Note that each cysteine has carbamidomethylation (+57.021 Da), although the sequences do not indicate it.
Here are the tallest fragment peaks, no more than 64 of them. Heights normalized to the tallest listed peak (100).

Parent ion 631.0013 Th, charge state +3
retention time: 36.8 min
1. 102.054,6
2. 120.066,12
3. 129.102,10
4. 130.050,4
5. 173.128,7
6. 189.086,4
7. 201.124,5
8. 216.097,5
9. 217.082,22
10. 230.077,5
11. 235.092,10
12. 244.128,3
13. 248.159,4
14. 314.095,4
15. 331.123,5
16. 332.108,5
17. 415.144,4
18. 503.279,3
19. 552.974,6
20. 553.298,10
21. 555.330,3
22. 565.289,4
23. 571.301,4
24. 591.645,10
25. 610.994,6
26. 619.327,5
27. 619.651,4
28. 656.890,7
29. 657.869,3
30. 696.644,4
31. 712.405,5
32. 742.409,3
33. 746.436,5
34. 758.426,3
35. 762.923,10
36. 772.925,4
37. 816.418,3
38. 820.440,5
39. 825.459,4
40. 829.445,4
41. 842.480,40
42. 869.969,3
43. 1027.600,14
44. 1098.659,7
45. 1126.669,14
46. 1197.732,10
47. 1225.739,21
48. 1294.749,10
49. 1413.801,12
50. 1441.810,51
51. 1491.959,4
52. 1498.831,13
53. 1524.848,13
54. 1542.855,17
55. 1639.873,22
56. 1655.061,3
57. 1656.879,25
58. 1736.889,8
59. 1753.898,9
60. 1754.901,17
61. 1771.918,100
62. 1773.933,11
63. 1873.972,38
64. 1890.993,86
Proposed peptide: TTRRIVDGKVVSETNDT
Match confidence: confident
Modified residues: none; Molecular formula: C77H135N25O30; Calculated monoisotopic mass: 1889.9807 Da; Error: +0.7 ppm; Intensity explained: 70%; Bonds covered: 9 of 16; Protein match: Keratin, type I cytoskeletal 18 (KRT18, P05783); Protein's organism: Homo sapiens; Order taken from the database: T1-D7, G8-K9
Peak labels: y1-H2O (102.054); y1 (120.066); int. TN (216.097); y2-H2O (217.082); int. ND (230.077); y2 (235.092); y3-H2O (331.123); y3-NH3 (332.108); b10-NH3^2 (555.330); b12^2 (656.890); b13-H2O^2 (712.405); b14-H2O^2 (762.923); b15-NH3^2 (820.440); b7-NH3 (825.459); b7 (842.480); b9 (1027.600); b10 (1126.669); b11 (1225.739); b12-H2O (1294.749); b13 (1441.810); b14-H2O (1524.848); b14 (1542.855); b15-NH3 (1639.873); b15 (1656.879); b16-H2O (1753.898); b16-NH3 (1754.901); b16 (1771.918); parent (1890.993)

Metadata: Species in the dataset: Homo sapiens and Mus musculus. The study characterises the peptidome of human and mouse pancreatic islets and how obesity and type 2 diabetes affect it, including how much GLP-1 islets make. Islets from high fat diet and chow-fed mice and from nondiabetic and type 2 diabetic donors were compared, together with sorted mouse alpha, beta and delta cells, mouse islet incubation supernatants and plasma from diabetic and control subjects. No digest: the peptides were measured without adding a protease. What were the spectra measured on? Q Exactive.